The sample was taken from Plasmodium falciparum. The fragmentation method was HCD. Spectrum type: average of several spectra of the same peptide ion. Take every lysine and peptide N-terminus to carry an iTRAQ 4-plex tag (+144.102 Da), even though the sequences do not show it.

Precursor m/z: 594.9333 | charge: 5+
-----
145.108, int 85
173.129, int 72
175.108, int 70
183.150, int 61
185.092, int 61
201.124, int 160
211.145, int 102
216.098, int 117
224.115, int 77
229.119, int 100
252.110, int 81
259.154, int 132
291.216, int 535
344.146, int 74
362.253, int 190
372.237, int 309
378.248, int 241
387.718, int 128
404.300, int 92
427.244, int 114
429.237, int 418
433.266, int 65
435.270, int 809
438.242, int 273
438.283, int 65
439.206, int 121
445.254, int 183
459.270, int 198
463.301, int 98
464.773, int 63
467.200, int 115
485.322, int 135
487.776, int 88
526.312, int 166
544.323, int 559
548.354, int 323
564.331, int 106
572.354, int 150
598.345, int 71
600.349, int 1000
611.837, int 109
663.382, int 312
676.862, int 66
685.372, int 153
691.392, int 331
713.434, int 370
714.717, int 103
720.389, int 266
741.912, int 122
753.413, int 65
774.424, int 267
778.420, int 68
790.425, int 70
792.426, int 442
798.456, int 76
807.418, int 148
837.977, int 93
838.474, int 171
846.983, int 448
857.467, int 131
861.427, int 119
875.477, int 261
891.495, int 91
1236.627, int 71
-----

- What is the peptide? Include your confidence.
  {"NLIDLVSQNHPLLFGKDNSNTAK": "99%"}

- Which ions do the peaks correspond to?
  - 145.108: cleaved tag
- 183.150: int PL-CO
- 201.124: int ID-CO
- 211.145: int PL
- 216.098: int SQ
- 224.115: int NH-CO
- 229.119: int ID
- 252.110: int NH
- 259.154: b1
- 291.216: y1
- 362.253: y2
- 372.237: b2
- 445.254: int GKD
- 463.301: y3
- 467.200: int SQNH
- 485.322: b3
- 572.354: a4
- 600.349: b4
- 611.837: y9^2+
- 676.862: y10-NH3^2+
- 685.372: y10^2+
- 713.434: b5
- 720.389: y17^3+
- 741.912: y11^2+
- 753.413: y18^3+
- 778.420: y6
- 798.456: y12^2+
- 837.977: y13-H2O^2+
- 838.474: y13-NH3^2+
- 846.983: y13^2+

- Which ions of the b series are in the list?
  b1, b2, b3, b4 and b5.